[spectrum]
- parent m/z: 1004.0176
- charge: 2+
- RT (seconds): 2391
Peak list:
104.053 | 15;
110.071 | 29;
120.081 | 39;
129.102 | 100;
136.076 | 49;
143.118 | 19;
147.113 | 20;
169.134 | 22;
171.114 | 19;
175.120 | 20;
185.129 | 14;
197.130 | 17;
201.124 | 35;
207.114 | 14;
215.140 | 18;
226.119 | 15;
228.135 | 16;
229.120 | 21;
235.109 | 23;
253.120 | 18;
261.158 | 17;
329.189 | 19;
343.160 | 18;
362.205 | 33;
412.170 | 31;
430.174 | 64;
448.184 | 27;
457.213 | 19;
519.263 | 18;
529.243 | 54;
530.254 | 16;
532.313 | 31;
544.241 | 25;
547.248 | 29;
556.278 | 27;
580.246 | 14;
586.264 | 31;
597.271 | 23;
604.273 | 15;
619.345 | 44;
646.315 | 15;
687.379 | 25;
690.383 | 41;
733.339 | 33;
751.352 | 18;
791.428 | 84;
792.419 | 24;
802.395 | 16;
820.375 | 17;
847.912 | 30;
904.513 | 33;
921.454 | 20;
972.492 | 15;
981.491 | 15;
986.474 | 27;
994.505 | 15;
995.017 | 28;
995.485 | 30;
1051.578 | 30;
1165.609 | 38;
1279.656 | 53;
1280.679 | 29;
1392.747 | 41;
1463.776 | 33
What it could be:
1) DLNNSALNNFITASGITNK	0.99
Modified residues: none; Chemical formula: C85H139N25O31; Theoretical neutral mass: 2006.0069 Da; Cleavages seen: 15 of 18; Protein match: HTH arsR-type domain-containing protein (MMP0460, Q6M013); Precursor neutral mass: 2006.021 Da; Order not shown by the fragments: D1-L2, N4-S5, G15-I16
Matched peaks: y1 at 147.113; y2 at 261.158; y3 at 362.205; y5 at 532.313; y6 at 619.345; y7 at 690.383; y8 at 791.428; y9 at 904.513; y10 at 1051.578; y11 at 1165.609; y12 at 1279.656; y13 at 1392.747; y14 at 1463.776; b2 at 229.120; b3 at 343.160; b5 at 544.241; y1-H2O at 129.102; b6-H2O at 597.271; a2 at 201.124; p-H2O++ at 995.017; p-NH3++ at 995.485; int. GI-CO at 143.118; int. GI at 171.114; int. AL at 185.129; int. IT-H2O at 197.130; int. IT at 215.140; int. LN at 228.135; imm. F at 120.081

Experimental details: The study covers Nitratidesulfovibrio vulgaris str. Hildenborough and Methanococcus maripaludis S2. Recorded for this sample: treatment: monoculture; material: whole cells; medium: CCMA medium, anaerobic, 37 °C; time: stationary phase. The sample was digested using trypsin. The peptide ions were fragmented by HCD; the mass spectrometer was Orbitrap Exploris 480.